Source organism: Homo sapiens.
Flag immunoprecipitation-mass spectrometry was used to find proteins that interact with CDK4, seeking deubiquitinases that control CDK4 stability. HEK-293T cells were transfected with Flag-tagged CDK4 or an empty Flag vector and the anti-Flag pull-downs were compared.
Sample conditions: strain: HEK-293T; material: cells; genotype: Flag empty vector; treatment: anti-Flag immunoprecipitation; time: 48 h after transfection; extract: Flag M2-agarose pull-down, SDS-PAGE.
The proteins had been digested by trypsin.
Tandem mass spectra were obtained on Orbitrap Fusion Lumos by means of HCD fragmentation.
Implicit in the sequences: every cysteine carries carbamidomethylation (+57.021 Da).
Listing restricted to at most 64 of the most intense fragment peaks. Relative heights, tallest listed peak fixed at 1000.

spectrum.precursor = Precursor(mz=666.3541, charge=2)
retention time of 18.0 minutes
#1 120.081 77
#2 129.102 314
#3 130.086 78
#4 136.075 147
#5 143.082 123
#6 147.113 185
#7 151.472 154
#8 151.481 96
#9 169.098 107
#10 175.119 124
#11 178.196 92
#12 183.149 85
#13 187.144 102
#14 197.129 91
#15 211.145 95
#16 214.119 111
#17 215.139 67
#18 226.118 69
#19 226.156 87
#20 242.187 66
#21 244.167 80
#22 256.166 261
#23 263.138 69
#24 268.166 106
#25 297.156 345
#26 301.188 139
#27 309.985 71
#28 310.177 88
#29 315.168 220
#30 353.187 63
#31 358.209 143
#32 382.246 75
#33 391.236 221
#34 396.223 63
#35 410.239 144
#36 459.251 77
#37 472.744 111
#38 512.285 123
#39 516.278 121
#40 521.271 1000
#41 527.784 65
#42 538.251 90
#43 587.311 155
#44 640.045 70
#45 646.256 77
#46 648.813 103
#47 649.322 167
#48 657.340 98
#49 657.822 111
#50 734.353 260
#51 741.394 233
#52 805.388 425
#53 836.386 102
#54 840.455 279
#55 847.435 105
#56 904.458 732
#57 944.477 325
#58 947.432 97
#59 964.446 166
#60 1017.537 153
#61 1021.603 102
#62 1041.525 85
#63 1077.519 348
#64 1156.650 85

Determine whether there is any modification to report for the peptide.
Yes, this peptide carries oxidation on M8.

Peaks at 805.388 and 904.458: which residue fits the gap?
The spacing of 99.070 matches valine (V), whose residue mass is 99.068.

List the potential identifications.
AAATIVAM(ox)AGTGPGK
Confidence: high
Also possible: -

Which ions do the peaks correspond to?
129.102 [y1-H2O], 130.086 [y1-NH3], 143.082 [b2], 147.113 [y1], 214.119 [b3], 297.156 [b4-H2O], 301.188 [y3], 315.168 [b4], 358.209 [y4], 410.239 [b5-H2O], 459.251 [y5], 516.278 [y6], 587.311 [y7], 657.340 [prec-H2O++], 734.353 [y8], 741.394 [y9-CH4SO], 805.388 [y9], 840.455 [y10-CH4SO], 904.458 [y10], 1017.537 [y11]

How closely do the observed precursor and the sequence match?
The deviation from the calculated m/z of 666.3530 is +1.6 ppm.

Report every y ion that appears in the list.
y1, y3, y4, y5, y6, y7, y8, y9, y10 and y11.

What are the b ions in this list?
b2, b3 and b4.